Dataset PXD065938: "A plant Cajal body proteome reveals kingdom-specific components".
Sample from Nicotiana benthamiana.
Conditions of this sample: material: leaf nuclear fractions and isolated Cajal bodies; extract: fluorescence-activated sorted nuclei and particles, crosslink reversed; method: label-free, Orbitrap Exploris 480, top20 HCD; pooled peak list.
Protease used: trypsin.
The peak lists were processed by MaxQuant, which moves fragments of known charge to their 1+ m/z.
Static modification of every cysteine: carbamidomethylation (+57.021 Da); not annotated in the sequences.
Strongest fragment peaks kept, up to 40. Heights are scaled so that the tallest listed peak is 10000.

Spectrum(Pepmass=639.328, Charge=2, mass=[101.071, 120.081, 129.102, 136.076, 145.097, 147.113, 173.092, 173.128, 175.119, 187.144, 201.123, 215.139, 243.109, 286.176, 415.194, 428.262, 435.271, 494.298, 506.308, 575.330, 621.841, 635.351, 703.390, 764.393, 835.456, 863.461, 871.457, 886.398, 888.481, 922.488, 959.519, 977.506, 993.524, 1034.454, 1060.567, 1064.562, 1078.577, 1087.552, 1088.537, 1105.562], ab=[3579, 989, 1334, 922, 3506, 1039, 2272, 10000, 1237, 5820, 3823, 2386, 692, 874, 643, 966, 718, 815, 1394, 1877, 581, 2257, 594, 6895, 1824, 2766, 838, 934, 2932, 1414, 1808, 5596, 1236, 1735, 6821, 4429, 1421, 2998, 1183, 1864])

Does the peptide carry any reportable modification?
Modifications to report: none.

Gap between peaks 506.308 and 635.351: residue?
Spacing 129.043 -> glutamate (E), residue mass 129.043.

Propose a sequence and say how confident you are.
TAQNVEEAFIR - confident, 99%

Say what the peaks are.
imm. Q 101.071, imm. F 120.081, a2 145.097, b2 173.092, y1 175.119, b4 415.194, y3 435.271, y4 506.308, y5 635.351, y6 764.393, y7 863.461, y8 977.506, y9-H2O 1087.552, y9-NH3 1088.537, y9 1105.562

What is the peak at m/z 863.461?
m/z 863.461 is identified as y7, representing the last 7 residues (VEEAFIR), charge 1+.

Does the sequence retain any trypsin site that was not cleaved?
It has none.

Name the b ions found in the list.
b2 and b4.